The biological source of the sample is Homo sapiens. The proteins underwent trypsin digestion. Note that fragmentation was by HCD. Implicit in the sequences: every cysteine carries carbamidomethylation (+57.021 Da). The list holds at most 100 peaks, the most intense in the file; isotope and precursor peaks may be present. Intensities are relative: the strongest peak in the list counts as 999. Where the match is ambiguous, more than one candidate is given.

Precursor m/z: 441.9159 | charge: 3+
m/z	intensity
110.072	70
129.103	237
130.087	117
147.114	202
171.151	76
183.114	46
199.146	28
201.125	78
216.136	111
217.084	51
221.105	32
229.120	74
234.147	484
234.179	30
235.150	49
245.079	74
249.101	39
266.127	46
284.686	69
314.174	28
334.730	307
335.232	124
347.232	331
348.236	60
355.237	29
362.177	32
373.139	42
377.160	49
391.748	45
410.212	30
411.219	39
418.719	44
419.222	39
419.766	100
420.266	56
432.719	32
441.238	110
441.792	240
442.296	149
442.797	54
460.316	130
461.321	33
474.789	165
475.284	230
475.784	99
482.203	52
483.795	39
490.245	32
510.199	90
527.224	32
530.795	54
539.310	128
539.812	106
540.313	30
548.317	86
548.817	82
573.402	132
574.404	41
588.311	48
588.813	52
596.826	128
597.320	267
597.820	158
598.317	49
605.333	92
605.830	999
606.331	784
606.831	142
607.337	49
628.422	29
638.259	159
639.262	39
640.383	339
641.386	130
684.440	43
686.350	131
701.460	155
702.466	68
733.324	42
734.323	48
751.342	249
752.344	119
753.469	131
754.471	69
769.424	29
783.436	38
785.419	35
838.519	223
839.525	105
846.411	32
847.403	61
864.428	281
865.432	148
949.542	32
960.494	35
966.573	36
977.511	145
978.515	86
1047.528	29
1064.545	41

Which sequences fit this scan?
LN(deam)EQHQLILSK
ID confidence: 99%

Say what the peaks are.
y10^2 = 605.83, y10^2 iso1 = 606.33, y2 = 234.15, y3 = 347.23, b7 = 864.43, y10-NH3^2 = 597.32, b6 = 751.34, y1-H2O = 129.10, y8-NH3^2 = 475.28, y7 = 838.52, y1 = 147.11, y8-H2O^2 = 474.79, y10-NH3^2 iso1 = 597.82, y6 = 701.46, b7 iso1 = 865.43, b8 = 977.51, y10^2 iso2 = 606.83, y5 = 573.40, y4 = 460.32, y10-H2O^2 = 596.83, y9-H2O^2 = 539.31, b6 iso1 = 752.34, y1-NH3 = 130.09, y2-H2O = 216.14, y9-H2O^2 iso1 = 539.81, y7 iso1 = 839.53, y7^2 = 419.77, y8-NH3^2 iso1 = 475.78, internal N(deam)EQH = 510.20, b8 iso1 = 978.52, y9^2 = 548.32, y9^2 iso1 = 548.82, a2 = 201.13, b2 = 229.12, internal N(deam)E = 245.08, H immonium = 110.07, y6 iso1 = 702.47, b7-NH3 = 847.40, y3 iso1 = 348.24, y7^2 iso1 = 420.27, internal N(deam)E-CO = 217.08, y10^2 iso3 = 607.34, y2 iso1 = 235.15, y10-NH3^2 iso2 = 598.32, b6-NH3 = 734.32, internal QH = 266.13, y6-NH3 = 684.44, internal N(deam)EQ = 373.14, y5 iso1 = 574.40, y8^2 = 483.80, y8 = 966.57, b8-NH3 = 960.49, y4 iso1 = 461.32, b7-H2O = 846.41, b7^2 = 432.72, y9-H2O^2 iso2 = 540.31, internal QLI = 355.24

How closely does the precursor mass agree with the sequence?
Expected m/z 441.9137; deviation +4.9 ppm.

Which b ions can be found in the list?
b2, b6, b7 and b8.

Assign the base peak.
Assignment for m/z 605.830: y10^2, i.e. the last 10 residues (NEQHQLILSK), charge 2+.